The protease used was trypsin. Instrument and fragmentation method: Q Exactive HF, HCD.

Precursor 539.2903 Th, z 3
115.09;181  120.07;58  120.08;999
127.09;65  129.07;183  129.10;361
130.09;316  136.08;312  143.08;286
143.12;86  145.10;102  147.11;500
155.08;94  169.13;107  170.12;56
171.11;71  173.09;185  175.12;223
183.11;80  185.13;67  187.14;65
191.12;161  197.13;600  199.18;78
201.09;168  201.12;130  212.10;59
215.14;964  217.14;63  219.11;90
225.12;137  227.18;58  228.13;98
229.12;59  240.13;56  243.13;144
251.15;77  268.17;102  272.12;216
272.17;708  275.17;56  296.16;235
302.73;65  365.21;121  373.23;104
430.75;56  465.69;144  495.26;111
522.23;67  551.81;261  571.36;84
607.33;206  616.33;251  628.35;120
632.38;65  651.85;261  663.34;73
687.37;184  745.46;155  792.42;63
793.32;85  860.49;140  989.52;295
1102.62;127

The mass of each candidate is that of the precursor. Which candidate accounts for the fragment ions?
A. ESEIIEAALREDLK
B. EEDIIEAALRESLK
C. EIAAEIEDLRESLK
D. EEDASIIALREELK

The answer is EIAAEIEDLRESLK, option C.

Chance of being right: 0.99
Annotated peaks: 129.10 = y1-H2O; 130.09 = y1-NH3; 147.11 = y1; 215.14 = a2; 225.12 = b2-H2O; 243.13 = b2; 272.12 = AAE internal; 296.16 = b3-H2O; 373.23 = y6++; 430.75 = y7++; 495.26 = y8++; 551.81 = y9++; 607.33 = y10-H2O++; 616.33 = y10++; 632.38 = y5; 651.85 = y11++; 687.37 = y12++; 745.46 = y6; 860.49 = y7; 989.52 = y8; 1102.62 = y9